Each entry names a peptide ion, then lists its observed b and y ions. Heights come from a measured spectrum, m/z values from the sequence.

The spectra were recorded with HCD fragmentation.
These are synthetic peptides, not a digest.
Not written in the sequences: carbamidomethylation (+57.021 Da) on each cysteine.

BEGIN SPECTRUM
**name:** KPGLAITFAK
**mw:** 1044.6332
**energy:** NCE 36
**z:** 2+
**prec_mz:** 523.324
m/e,RelativeIntensity (%),Ion
147.113,86,y1
218.150,71,y2
226.155,35,b2
283.176,5,b3
341.218,5,b7 2+
365.218,35,y3
396.261,8,b4
450.271,5,b9 2+
459.276,85,y9 2+
466.266,63,y4
579.350,23,y5
580.382,15,b6
650.387,32,y6
681.429,23,b7
763.471,14,y7
820.493,55,y8
828.498,17,b8
899.535,15,b9
917.545,100,y9
END SPECTRUM

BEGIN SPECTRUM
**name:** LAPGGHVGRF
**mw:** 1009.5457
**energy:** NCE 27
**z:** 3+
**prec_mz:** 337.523
m/e,RelativeIntensity (%),Ion
166.086,5,y1
185.128,20,b2
239.642,2,y4 2+
308.172,17,y5 2+
336.682,11,y6 2+
365.193,50,y7 2+
379.209,30,y3
413.720,100,y8 2+
449.238,10,y9 2+
478.277,31,y4
615.336,7,y5
672.358,14,y6
729.379,53,y7
826.432,1,y8
END SPECTRUM

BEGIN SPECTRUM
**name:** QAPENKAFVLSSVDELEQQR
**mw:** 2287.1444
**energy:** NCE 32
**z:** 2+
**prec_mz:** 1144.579
m/e,RelativeIntensity (%),Ion
175.119,19,y1
200.103,10,b2
303.178,10,y2
431.236,29,y3
560.279,16,y4
673.363,23,y5
739.373,13,b7
802.405,55,y6
874.963,10,y15 2+
886.442,13,b8
917.432,35,y7
931.984,16,y16 2+
985.510,13,b9
1016.501,19,y8
1045.032,90,y18 2+
1080.550,10,y19 2+
1098.594,6,b10
1103.533,42,y9
1190.565,90,y10
1303.649,100,y11
1402.717,48,y12
1549.786,52,y13
1620.823,32,y14
END SPECTRUM

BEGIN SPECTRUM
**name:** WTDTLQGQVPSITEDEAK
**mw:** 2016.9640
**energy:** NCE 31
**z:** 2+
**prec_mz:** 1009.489
m/e,RelativeIntensity (%),Ion
147.113,5,y1
218.150,5,y2
288.134,7,b2
347.193,2,y3
403.161,5,b3
462.219,10,y4
504.209,8,b4
591.262,6,y5
617.293,6,b5
692.310,19,y6
745.352,5,b6
802.373,1,b7
805.394,4,y7
892.426,5,y8
930.432,4,b8
989.479,100,y9
1029.500,6,b9
1088.547,21,y10
1216.606,5,y11
1273.627,32,y12
1401.686,8,y13
1514.770,3,y14
END SPECTRUM